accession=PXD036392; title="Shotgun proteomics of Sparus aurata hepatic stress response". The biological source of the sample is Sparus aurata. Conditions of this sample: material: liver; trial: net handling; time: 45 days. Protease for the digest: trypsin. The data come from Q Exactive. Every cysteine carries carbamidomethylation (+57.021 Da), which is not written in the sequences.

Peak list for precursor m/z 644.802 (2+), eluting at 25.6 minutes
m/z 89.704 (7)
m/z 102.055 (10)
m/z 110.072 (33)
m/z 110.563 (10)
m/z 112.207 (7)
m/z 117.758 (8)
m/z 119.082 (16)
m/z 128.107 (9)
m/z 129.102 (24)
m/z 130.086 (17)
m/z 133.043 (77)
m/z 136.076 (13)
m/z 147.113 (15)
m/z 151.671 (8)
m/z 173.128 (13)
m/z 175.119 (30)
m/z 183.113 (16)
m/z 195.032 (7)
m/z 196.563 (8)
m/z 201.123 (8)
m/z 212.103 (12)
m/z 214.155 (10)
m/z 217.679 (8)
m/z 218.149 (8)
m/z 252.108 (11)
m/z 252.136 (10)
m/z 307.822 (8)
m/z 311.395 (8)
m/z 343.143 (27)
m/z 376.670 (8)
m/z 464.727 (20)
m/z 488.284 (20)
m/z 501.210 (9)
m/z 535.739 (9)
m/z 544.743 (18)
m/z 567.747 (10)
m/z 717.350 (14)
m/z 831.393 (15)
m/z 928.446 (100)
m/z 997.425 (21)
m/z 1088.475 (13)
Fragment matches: 102.055 imm E; 133.043 imm C(cam); 173.128 a2; 175.119 y1; 183.113 b2-H2O; 201.123 b2; 212.103 internal PN; 343.143 b3-H2O; 464.727 y8^2; 488.284 y4; 535.739 y9-H2O^2; 544.743 y9^2; 717.350 y6; 831.393 y7; 928.446 y8; 1088.475 y9
Proposed peptide: VTCPNNDLAER
Probability correct: 99%
Not ruled out: none in contention
Modified residues: only the fixed ones; Monoisotopic mass: 1287.5877 Da; Explained intensity: 58%; Cleavages seen: 6 of 10; Protein match: Carboxylic ester hydrolase (LOC115580822, A0A671U5H4); Location: 460-470; Protein's organism: Sparus aurata